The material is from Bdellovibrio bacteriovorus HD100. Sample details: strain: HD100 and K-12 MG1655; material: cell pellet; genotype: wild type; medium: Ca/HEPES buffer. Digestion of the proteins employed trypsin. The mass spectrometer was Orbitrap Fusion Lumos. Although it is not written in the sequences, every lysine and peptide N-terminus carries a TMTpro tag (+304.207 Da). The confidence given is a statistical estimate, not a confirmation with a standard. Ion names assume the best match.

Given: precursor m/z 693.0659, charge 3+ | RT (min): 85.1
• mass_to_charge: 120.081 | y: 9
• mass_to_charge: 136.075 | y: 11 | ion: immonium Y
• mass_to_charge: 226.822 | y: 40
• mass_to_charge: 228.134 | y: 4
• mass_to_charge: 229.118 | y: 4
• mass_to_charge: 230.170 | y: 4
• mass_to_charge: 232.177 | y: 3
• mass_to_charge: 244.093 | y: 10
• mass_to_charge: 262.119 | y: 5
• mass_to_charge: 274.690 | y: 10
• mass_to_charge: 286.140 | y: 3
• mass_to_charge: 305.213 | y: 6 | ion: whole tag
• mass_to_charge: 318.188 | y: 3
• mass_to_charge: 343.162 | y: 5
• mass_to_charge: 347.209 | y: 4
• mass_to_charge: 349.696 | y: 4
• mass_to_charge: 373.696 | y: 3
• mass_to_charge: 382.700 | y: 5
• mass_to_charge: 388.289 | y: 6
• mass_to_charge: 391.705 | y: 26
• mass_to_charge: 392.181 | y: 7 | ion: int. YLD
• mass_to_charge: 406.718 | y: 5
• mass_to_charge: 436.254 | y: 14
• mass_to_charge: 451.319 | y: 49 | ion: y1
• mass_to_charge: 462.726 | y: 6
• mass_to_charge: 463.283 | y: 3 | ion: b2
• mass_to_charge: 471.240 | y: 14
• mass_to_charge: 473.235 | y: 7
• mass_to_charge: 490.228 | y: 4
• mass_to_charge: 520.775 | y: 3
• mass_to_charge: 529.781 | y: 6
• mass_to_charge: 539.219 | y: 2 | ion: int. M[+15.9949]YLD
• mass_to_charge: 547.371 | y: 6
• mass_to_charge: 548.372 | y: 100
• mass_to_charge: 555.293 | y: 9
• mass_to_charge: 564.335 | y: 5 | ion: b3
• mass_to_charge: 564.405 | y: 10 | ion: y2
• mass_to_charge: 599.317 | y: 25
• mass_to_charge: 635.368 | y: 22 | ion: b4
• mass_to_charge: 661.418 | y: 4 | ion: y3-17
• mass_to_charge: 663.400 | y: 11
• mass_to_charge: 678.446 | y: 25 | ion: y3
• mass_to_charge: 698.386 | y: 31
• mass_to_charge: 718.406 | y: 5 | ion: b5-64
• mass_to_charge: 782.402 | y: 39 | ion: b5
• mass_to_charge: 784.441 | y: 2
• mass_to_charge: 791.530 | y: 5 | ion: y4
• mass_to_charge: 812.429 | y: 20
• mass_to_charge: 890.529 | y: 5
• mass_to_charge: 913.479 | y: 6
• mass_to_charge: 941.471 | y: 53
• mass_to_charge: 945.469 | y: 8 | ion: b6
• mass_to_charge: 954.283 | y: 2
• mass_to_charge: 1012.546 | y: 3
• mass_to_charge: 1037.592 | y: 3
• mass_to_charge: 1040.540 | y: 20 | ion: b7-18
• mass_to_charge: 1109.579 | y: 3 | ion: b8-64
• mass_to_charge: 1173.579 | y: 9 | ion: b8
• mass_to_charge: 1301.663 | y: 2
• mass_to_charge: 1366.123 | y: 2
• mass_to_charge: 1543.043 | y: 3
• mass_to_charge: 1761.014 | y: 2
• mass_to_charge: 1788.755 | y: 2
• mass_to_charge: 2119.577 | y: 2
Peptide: GTTAM[+15.9949]YLDLINIK
Confidence: 99%
Modifications: oxidation on M5
Formula: C81[13C]14H159N17[15N]4O27S
Calculated monoisotopic mass: 2076.1786 Da
Precursor error: -1.3 ppm
Intensity explained: 32%
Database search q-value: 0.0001
From protein: Cell shape-determining protein MreC (mreC, Q6MKE1)
Position in protein: 99-111
Another precursor seems to contribute: MYVNEVFGGLDPK [z=3] - 548.372 -> y2, 599.317 -> b2, 663.400 -> y3, 698.386 -> b3, 812.429 -> b4, 890.529 -> y6, 941.471 -> b5, 1037.592 -> y7